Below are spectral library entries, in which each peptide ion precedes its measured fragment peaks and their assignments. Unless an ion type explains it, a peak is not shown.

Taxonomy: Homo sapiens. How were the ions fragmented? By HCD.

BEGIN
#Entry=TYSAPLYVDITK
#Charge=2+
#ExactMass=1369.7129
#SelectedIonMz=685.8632
m/z=129.102 height=16 ann=y1-H2O
m/z=130.086 height=5 ann=y1-NH3
m/z=136.076 height=21 ann=imm(Y)
m/z=147.113 height=10 ann=y1
m/z=169.097 height=3 ann=internal-AP
m/z=183.149 height=4 ann=internal-PL-CO
m/z=187.144 height=10 ann=internal-IT-CO
m/z=211.145 height=3 ann=internal-PL
m/z=215.139 height=3 ann=internal-IT
m/z=237.123 height=100 ann=a2
m/z=248.160 height=4 ann=y2
m/z=265.118 height=27 ann=b2
m/z=334.139 height=31 ann=b3-H2O
m/z=352.149 height=10 ann=b3
m/z=361.244 height=3 ann=y3
m/z=374.208 height=6 ann=internal-PLY
m/z=405.178 height=10 ann=b4-H2O
m/z=474.775 height=14 ann=y8^2
m/z=476.274 height=12 ann=y4
m/z=575.340 height=3 ann=y5
m/z=588.301 height=13 ann=internal-PLYVD
m/z=738.401 height=11 ann=y6
m/z=851.489 height=4 ann=y7
m/z=948.541 height=52 ann=y8
m/z=1019.570 height=12 ann=y9
m/z=1106.612 height=41 ann=y10
END
Assignment confidence: very strong, 99%

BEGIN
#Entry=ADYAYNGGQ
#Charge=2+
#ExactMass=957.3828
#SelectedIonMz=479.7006
m/z=115.051 height=3 ann=internal-GG
m/z=129.066 height=2 ann=y1-H2O
m/z=130.051 height=32 ann=y1-NH3
m/z=136.076 height=100 ann=imm(Y)
m/z=147.077 height=54 ann=y1
m/z=159.077 height=11 ann=a2
m/z=172.072 height=6 ann=internal-NG
m/z=186.088 height=2 ann=y2-H2O
m/z=187.072 height=30 ann=b2
m/z=204.099 height=15 ann=y2
m/z=207.114 height=8 ann=internal-YA-CO
m/z=229.094 height=6 ann=internal-NGG
m/z=235.109 height=14 ann=internal-YA
m/z=243.110 height=1 ann=y3-H2O
m/z=244.094 height=2 ann=y3-NH3
m/z=251.103 height=5 ann=internal-DY-CO
m/z=261.120 height=15 ann=y3
m/z=278.114 height=8 ann=internal-YN
m/z=279.098 height=2 ann=internal-DY
m/z=322.141 height=2 ann=a3
m/z=332.123 height=2 ann=b3-H2O
m/z=335.137 height=5 ann=internal-YNG
m/z=349.152 height=2 ann=internal-AYN
m/z=350.136 height=42 ann=b3
m/z=357.154 height=3 ann=y4-H2O
m/z=358.137 height=9 ann=y4-NH3
m/z=392.156 height=2 ann=internal-YNGG
m/z=393.177 height=5 ann=a4
m/z=398.173 height=2 ann=internal-YAY
m/z=421.174 height=17 ann=b4
m/z=513.198 height=2 ann=internal-DYAY
m/z=521.200 height=8 ann=y5-NH3
m/z=538.225 height=8 ann=y5
m/z=556.244 height=2 ann=a5
m/z=584.238 height=3 ann=b5
m/z=592.235 height=5 ann=y6-NH3
m/z=755.308 height=2 ann=b7
END
Assignment confidence: very strong, 99%

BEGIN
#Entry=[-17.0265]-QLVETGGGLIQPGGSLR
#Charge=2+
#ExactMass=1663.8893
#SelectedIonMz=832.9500
m/z=143.117 height=7 ann=internal-GL-CO
m/z=171.112 height=7 ann=internal-GL
m/z=173.128 height=3 ann=internal-SL-CO
m/z=175.119 height=9 ann=y1
m/z=201.123 height=4 ann=internal-SL
m/z=213.086 height=5 ann=internal-ET-H2O
m/z=228.133 height=6 ann=internal-GGL
m/z=229.117 height=10 ann=internal-VE
m/z=231.096 height=3 ann=internal-ET
m/z=285.154 height=2 ann=internal-GGGL
m/z=288.202 height=2 ann=y2
m/z=296.196 height=6 ann=a3
m/z=312.155 height=3 ann=internal-VET-H2O
m/z=324.190 height=17 ann=b3
m/z=330.164 height=3 ann=internal-VET
m/z=358.211 height=3 ann=y3-NH3
m/z=432.255 height=2 ann=y4
m/z=453.233 height=8 ann=b4
m/z=489.277 height=3 ann=y5
m/z=499.287 height=3 ann=y10^2
m/z=536.271 height=7 ann=b5-H2O
m/z=554.280 height=9 ann=b5
m/z=586.329 height=100 ann=y6
m/z=593.290 height=7 ann=b6-H2O
m/z=611.307 height=3 ann=b6
m/z=650.314 height=3 ann=b7-H2O
m/z=668.323 height=8 ann=b7
m/z=696.378 height=4 ann=y7-H2O
m/z=697.361 height=8 ann=y7-NH3
m/z=707.334 height=7 ann=b8-H2O
m/z=714.386 height=42 ann=y7
m/z=725.344 height=28 ann=b8
m/z=820.417 height=3 ann=b9-H2O
m/z=827.472 height=31 ann=y8
m/z=838.428 height=7 ann=b9
m/z=940.558 height=6 ann=y9
m/z=997.579 height=10 ann=y10
m/z=1054.599 height=12 ann=y11
m/z=1111.620 height=28 ann=y12
m/z=1212.670 height=11 ann=y13
m/z=1341.703 height=2 ann=y14
END
Assignment confidence: very strong, 99%

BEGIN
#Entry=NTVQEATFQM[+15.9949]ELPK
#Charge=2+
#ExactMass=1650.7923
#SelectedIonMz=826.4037
m/z=120.081 height=17 ann=imm(F)
m/z=129.102 height=15 ann=y1-H2O
m/z=130.087 height=11 ann=y1-NH3
m/z=147.113 height=44 ann=y1
m/z=173.129 height=10 ann=internal-TV-CO
m/z=188.103 height=47 ann=a2
m/z=198.087 height=58 ann=b2-H2O
m/z=201.124 height=20 ann=internal-TV
m/z=216.098 height=100 ann=b2
m/z=226.155 height=13 ann=y2-H2O
m/z=228.134 height=22 ann=internal-VQ
m/z=244.165 height=86 ann=y2
m/z=287.171 height=10 ann=a3
m/z=297.156 height=59 ann=b3-H2O
m/z=315.166 height=43 ann=b3
m/z=633.324 height=11 ann=y5
m/z=660.321 height=14 ann=y11-H2O^2
m/z=761.387 height=11 ann=y6
m/z=817.389 height=11 ann=prec-H2O^2
m/z=908.456 height=38 ann=y7
m/z=1009.504 height=45 ann=y8
m/z=1016.540 height=14 ann=y9-CH4SO
m/z=1080.536 height=77 ann=y9
m/z=1145.585 height=17 ann=y10-CH4SO
m/z=1209.584 height=75 ann=y10
m/z=1273.634 height=16 ann=y11-CH4SO
m/z=1320.616 height=20 ann=y11-NH3
m/z=1337.639 height=56 ann=y11
END
Assignment confidence: very strong, 99%

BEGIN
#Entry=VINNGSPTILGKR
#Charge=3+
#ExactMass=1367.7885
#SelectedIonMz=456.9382
m/z=171.113 height=3 ann=internal-LG
m/z=172.072 height=4 ann=internal-NG
m/z=175.119 height=20 ann=y1
m/z=181.097 height=3 ann=internal-PT-H2O
m/z=185.165 height=100 ann=a2
m/z=186.124 height=2 ann=internal-GK
m/z=199.108 height=4 ann=internal-PT
m/z=201.099 height=1 ann=internal-NN-CO
m/z=213.160 height=19 ann=b2
m/z=228.135 height=5 ann=internal-IN
m/z=229.094 height=21 ann=internal-NN
m/z=237.164 height=2 ann=y4^2
m/z=259.104 height=2 ann=internal-NGS
m/z=286.115 height=7 ann=internal-NNG
m/z=294.182 height=4 ann=internal-PTI-H2O
m/z=303.215 height=4 ann=y2
m/z=312.190 height=2 ann=internal-PTI
m/z=327.204 height=2 ann=b3
m/z=360.236 height=25 ann=y3
m/z=373.149 height=7 ann=internal-NNGS
m/z=383.752 height=1 ann=y7-H2O^2
m/z=392.756 height=37 ann=y7^2
m/z=425.273 height=2 ann=internal-PTIL
m/z=427.270 height=4 ann=y8-H2O^2
m/z=436.273 height=2 ann=y8^2
m/z=464.783 height=11 ann=y9^2
m/z=473.321 height=35 ann=y4
m/z=512.802 height=2 ann=y10-H2O^2
m/z=513.297 height=6 ann=y10-NH3^2
m/z=521.804 height=7 ann=y10^2
m/z=569.825 height=3 ann=y11-H2O^2
m/z=570.315 height=17 ann=y11-NH3^2
m/z=578.825 height=14 ann=y11^2
m/z=586.403 height=16 ann=y5
m/z=687.456 height=11 ann=y6
m/z=766.500 height=4 ann=y7-H2O
m/z=784.506 height=90 ann=y7
m/z=871.537 height=15 ann=y8
m/z=928.559 height=25 ann=y9
m/z=1042.598 height=2 ann=y10
END
Assignment confidence: very strong, 99%